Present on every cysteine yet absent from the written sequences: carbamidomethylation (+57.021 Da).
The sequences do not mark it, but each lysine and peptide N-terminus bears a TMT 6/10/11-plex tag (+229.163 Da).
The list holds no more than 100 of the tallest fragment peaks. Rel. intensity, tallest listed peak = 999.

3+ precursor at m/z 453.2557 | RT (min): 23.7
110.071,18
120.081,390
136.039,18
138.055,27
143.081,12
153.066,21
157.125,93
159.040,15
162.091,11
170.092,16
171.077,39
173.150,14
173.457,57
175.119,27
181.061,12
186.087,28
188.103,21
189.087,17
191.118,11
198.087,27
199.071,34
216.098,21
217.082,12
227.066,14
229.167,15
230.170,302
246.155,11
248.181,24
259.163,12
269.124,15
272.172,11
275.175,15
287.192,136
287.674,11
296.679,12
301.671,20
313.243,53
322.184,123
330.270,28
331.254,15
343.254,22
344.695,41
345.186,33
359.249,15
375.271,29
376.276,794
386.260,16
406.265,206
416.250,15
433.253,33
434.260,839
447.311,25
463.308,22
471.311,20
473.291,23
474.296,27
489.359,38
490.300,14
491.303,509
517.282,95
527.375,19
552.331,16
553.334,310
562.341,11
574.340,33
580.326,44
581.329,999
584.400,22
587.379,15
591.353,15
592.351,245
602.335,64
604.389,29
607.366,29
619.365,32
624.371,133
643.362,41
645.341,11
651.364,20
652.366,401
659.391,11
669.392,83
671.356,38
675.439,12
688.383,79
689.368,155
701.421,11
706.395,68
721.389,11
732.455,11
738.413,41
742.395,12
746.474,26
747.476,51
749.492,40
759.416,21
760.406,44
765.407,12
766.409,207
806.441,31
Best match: GFFANTDK
Chance of being right: 0.99
Competing matches: none in contention
Modified residues: only the fixed ones
Molecular formula: C57[13C]8H98N12[15N]2O17
Calculated monoisotopic mass: 1356.7443 Da
Mass error: +0.7 ppm
Explained intensity: 78%
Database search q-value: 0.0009
Taxon: Homo sapiens
Neutral mass: 1356.745 Da
Stretches of unproven order: none
Explained peaks: 120.081: Imm-F, 186.087: internal AN, 188.103: internal NT-CO, 189.087: internal TD-CO, 198.087: internal NT-H2O, 199.071: internal TD-H2O, 216.098: internal NT, 217.082: internal TD, 230.170: whole tag, 246.155: y2++, 287.192: b1, 287.674: y3-H2O++, 296.679: y3++, 344.695: y4-H2O++, 345.186: y4-NH3++, 359.249: y1-NH3, 376.276: y1, 406.265: a2, 416.250: b2-H2O, 434.260: b2, 473.291: y2-H2O, 491.303: y2, 553.334: a3, 574.340: y3-H2O, 581.329: b3, 592.351: y3, 624.371: a4, 652.366: b4, 688.383: y4-H2O, 689.368: y4-NH3, 706.395: y4, 738.413: a5, 759.416: y5-H2O, 760.406: y5-NH3, 766.409: b5

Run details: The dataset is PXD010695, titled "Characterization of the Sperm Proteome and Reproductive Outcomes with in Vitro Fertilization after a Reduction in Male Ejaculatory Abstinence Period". Sample organism: Homo sapiens. Experimental condition: material: sperm from semen; clinical group: normal. Proteins were cut into peptides with trypsin. Mass spectrometer: Orbitrap Fusion. Fragmentation method: HCD.